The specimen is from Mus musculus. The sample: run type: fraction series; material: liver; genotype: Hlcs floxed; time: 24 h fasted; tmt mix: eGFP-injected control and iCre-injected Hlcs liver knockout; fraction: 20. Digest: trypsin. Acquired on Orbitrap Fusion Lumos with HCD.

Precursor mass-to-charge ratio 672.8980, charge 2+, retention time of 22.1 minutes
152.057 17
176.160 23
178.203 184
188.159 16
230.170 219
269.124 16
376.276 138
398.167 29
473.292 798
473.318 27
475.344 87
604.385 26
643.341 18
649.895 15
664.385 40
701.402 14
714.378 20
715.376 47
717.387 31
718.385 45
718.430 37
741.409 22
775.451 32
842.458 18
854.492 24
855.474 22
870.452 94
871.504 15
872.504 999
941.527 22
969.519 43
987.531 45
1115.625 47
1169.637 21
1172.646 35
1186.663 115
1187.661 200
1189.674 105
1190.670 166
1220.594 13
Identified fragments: 230.170 (cleaved tag) | 269.124 (int PGN) | 376.276 (y1) | 398.167 (int PGNE) | 473.292 (b2) | 475.344 (y2) | 604.385 (y3) | 664.385 (parent-17^2) | 701.402 (y4-17) | 718.430 (y4) | 741.409 (b5) | 775.451 (y5) | 842.458 (a6) | 854.492 (y6-18) | 855.474 (y6-17) | 870.452 (b6) | 872.504 (y6) | 941.527 (a7) | 969.519 (b7) | 987.531 (y7)
Sequence: K[TMT6plex]DPGNEVK[TMT6plex] (leaning); alternatively [TMT6plex]-KDPGNEVK[TMT6plex] (doubtful)
Positional isomers that this scan does not fully resolve.
From protein: Enoyl-CoA delta isomerase 2 (Eci2, Q9WUR2)